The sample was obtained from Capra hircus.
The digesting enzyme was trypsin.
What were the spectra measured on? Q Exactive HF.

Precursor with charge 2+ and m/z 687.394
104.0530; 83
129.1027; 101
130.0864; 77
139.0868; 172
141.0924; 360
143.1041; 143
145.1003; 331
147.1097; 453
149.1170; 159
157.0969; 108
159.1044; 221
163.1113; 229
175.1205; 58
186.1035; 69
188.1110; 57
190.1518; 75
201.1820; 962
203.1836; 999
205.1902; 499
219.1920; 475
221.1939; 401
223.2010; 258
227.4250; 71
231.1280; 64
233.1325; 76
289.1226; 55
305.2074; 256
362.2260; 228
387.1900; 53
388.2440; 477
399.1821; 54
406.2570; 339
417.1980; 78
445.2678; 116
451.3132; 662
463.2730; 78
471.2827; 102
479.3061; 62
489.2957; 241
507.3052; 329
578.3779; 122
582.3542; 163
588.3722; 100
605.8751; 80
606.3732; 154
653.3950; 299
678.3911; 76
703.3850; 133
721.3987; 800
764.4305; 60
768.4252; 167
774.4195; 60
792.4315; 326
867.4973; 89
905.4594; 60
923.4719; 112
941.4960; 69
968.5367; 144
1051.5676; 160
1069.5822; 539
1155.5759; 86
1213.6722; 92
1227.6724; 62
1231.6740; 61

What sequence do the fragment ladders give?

Precursor m/z 687.394 at 2+ works out to 1372.773 Da neutral mass.

y ladder from the C-terminus, baseline water + proton = 19.018:
y1 451.3132: +432.2954 = K(+304.21)
y2 582.3542: +131.0410 = M
y3 653.3950: +71.0408 = A
y4 768.4252: +115.0302 = D
y5 867.4973: +99.0721 = V
y6 968.5367: +101.0394 = T
Step from the last y ion to MH+: 405.24 = T with the terminal +304.21

b ladder as read from the N-terminus, with a proton (1.007) as the base:
b1 406.2570: +405.2497 = T with the terminal +304.21
b2 507.3052: +101.0482 = T
b3 606.3732: +99.0680 = V
b4 721.3987: +115.0255 = D
b5 792.4315: +71.0328 = A
b6 923.4719: +131.0404 = M
From the final b ion to the whole peptide (MH+ minus water): 432.30 = K(+304.21)

Sequence matched: [iTRAQ8plex]-TTVDAMK[iTRAQ8plex] (theoretical mass 1372.785 Da).

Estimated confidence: 0.99
Peak annotations: 451.31 = y1, 582.35 = y2, 653.40 = y3, 768.43 = y4, 867.50 = y5, 968.54 = y6, 406.26 = b1, 507.31 = b2, 606.37 = b3, 721.40 = b4, 792.43 = b5, 923.47 = b6, 489.30 = b2-H2O, 588.37 = b3-H2O, 703.39 = b4-H2O, 774.42 = b5-H2O, 905.46 = b6-H2O, 479.31 = a2, 578.38 = a3, 678.39 = parent-H2O(2+), 104.05 = imm. M